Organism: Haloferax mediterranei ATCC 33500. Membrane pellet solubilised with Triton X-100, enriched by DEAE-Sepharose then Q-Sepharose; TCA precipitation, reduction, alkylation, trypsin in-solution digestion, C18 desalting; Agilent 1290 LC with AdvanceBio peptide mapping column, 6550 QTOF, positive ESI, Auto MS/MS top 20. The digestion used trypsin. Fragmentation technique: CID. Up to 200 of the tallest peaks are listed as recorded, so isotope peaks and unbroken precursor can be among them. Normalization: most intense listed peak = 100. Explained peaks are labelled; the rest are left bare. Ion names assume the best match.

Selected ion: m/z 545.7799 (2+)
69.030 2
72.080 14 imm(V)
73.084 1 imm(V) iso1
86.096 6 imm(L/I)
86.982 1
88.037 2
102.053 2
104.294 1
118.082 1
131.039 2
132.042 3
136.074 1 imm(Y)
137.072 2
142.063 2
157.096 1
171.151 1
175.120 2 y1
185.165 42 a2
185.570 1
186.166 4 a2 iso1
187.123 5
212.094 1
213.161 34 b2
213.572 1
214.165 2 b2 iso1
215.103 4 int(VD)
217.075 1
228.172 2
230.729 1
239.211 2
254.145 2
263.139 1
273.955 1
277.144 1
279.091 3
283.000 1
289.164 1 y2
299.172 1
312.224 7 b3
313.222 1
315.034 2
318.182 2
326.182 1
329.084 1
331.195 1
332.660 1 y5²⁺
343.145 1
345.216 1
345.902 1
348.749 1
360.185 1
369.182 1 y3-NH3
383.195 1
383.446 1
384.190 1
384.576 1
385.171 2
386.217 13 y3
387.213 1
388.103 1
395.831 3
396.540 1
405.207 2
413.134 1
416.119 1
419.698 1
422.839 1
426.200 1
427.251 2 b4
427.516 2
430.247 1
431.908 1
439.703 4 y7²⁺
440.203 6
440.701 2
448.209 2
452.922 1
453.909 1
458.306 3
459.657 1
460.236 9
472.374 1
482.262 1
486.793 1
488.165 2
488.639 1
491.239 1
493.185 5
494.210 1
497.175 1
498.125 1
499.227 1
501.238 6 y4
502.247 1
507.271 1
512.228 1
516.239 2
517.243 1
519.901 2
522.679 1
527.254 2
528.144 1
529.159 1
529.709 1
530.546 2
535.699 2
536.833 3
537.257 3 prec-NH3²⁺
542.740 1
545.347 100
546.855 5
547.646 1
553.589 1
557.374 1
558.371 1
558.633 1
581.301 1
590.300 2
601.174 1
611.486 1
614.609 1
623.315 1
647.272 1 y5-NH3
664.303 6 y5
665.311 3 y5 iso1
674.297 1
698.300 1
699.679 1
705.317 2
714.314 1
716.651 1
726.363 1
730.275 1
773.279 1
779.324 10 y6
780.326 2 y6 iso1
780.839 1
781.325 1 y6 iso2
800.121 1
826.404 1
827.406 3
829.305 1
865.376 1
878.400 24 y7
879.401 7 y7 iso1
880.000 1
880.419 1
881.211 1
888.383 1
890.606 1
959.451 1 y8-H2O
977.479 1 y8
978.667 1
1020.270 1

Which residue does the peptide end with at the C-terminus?
R (arginine).

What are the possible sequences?
LVVDYDPNR
Confidence in the match: confident, 99%

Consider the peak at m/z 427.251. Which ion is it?
The peak at m/z 427.251 belongs to b4, i.e. the first 4 residues (LVVD), charge 1+.

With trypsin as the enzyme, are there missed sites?
Count: 0.

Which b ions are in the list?
b2, b3 and b4.